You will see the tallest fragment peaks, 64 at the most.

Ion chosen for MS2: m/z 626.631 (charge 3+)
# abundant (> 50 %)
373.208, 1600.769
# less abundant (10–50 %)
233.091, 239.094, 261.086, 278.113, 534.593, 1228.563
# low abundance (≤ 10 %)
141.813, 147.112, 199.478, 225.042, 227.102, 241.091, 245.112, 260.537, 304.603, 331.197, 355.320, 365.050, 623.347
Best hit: YNPTSHHTTTDHIPEK
Reliability: fairly confident, 90%
Formula: C81H120N24O28; Monoisotopic mass: 1876.8704 Da; Matched intensity: 62%; Cleavages seen: 4 of 15; Protein match: Inhibitor of growth protein 3 (ING3, Q9NXR8); Neutral mass: 1876.871 Da
Ion assignments: 147.112 is y_1, 373.208 is y_3, 623.347 is y_5, 1600.769 is y_14, 278.113 is b_2, 261.086 is b_2-NH3, 227.102 is int. PE

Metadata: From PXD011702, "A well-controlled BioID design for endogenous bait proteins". Source species: Homo sapiens. The sample: strain: HCT116; material: cells; treatment: doxorubicin and biotin; dose: doxorubicin 1 µM; biotin 50 µM; time: 24 h; medium: McCoy's 5A with dialyzed FBS; extract: streptavidin enrichment of biotinylated proteins. Protease: trypsin. Acquired on Q Exactive. Fragments with a clear isotope pattern were recalculated as singly charged ions.